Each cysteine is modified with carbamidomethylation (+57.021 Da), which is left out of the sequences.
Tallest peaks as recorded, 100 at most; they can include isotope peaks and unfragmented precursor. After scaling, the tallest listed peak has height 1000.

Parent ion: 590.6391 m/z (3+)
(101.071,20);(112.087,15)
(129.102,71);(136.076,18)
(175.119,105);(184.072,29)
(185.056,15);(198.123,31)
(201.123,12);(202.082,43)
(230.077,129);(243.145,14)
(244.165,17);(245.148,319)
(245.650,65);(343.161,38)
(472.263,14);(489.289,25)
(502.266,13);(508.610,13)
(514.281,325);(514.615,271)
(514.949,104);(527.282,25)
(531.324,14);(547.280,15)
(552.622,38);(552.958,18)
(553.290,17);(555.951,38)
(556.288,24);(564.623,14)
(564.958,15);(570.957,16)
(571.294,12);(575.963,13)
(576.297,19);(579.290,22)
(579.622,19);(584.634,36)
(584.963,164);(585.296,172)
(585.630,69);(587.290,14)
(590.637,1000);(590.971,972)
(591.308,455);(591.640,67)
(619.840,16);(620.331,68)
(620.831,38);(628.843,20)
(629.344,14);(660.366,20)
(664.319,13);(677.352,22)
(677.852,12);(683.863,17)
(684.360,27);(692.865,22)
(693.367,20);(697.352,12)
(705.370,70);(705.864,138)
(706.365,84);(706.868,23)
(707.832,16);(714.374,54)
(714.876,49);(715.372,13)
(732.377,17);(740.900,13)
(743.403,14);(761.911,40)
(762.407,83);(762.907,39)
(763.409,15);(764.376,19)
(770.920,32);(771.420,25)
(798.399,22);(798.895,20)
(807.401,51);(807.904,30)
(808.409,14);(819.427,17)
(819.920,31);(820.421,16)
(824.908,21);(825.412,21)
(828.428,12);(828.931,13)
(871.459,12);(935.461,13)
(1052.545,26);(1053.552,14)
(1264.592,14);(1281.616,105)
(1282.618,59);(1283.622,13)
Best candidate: NDLGNPRGTLQDGTRR (prob. 99%)
PTMs: none; Calculated mass: 1768.8929 Da; Intensity explained: 87%; Cleavages seen: 8 of 15
Ion assignments:
101.071: Q immonium
112.087: R-NH3 immonium
175.119: y1
202.082: a2
230.077: b2
245.148: y4²⁺
245.650: y4²⁺ iso1
343.161: b3
472.263: y4-NH3
489.289: y4
502.266: y9²⁺
514.281: y14³⁺
514.615: y14³⁺ iso1
514.949: y14³⁺ iso2
552.622: y15³⁺
552.958: y15³⁺ iso1
553.290: y15³⁺ iso2
584.634: precursor-H2O³⁺
584.963: precursor-NH3³⁺
585.296: precursor-NH3³⁺ iso1
585.630: precursor-NH3³⁺ iso2
587.290: y5-NH3
590.637: precursor³⁺
590.971: precursor³⁺ iso1
591.308: precursor³⁺ iso2
591.640: precursor³⁺ iso3
619.840: y11-H2O²⁺
620.331: y11-NH3²⁺
620.831: y11-NH3²⁺ iso1
628.843: y11²⁺
629.344: y11²⁺ iso1
677.352: y12-NH3²⁺
677.852: y12-NH3²⁺ iso1
705.370: y13-H2O²⁺
705.864: y13-NH3²⁺
706.365: y13-NH3²⁺ iso1
706.868: y13-NH3²⁺ iso2
714.374: y13²⁺
714.876: y13²⁺ iso1
715.372: y13²⁺ iso2
732.377: y6
761.911: y14-H2O²⁺
762.407: y14-NH3²⁺
762.907: y14-NH3²⁺ iso1
763.409: y14-NH3²⁺ iso2
770.920: y14²⁺
771.420: y14²⁺ iso1
798.399: b15²⁺
798.895: b15²⁺ iso1
819.427: y15-H2O²⁺
819.920: y15-NH3²⁺
820.421: y15-NH3²⁺ iso1
828.428: y15²⁺
828.931: y15²⁺ iso1
1264.592: b12-NH3
1281.616: b12
1282.618: b12 iso1
1283.622: b12 iso2

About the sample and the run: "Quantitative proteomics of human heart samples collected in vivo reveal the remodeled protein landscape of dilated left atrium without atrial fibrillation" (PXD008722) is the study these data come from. Taxonomy: Homo sapiens. Sample details: material: right atrium biopsy; clinical group: mitral valve regurgitation; fraction: 12. The proteins were cleaved with trypsin. Instrument: Q Exactive; fragmentation: HCD.